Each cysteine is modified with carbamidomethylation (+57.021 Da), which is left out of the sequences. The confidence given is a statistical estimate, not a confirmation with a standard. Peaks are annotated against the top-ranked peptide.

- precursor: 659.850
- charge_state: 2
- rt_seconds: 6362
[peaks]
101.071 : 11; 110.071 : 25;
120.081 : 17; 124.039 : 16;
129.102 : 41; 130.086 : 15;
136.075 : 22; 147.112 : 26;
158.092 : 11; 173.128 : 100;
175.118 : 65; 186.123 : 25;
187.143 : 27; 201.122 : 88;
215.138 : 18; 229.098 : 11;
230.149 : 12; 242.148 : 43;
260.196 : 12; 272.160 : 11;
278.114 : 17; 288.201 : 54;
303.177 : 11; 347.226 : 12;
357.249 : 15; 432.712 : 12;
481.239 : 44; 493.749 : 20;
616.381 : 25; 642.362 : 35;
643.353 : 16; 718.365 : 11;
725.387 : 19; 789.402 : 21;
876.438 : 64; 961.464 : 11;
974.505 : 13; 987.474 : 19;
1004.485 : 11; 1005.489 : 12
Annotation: y1 +K (147.112), y2 +I (260.196), y3 +S (347.226), y6 +QQD (718.365), y7 +A (789.402), y8 +S (876.438), y9 +Q (1004.485), b2 +SI (201.122), y1-18 (129.102), y1-17 (130.086), y9-17 (987.474), y9-18(2+) (493.749), a2 (173.128), immonium Q (101.071), y9 13C (1005.489)
First choice: SIIQSAQQDSIK selected as M+1 (fairly high, 90%)
Modifications: none
Cleavages seen: 8 of 11
Source protein: Stalled ribosome sensor GCN1 (GCN1, Q92616)
Location: 777-788
Precursor neutral mass: 1317.685 Da (M+1 peak)
Order not fixed by the main ion series: S1-I2, Q7-D9

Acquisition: The analysed material came from Homo sapiens. Recorded for this sample: material: glioblastoma cell line cells. The peptide ions were fragmented by HCD.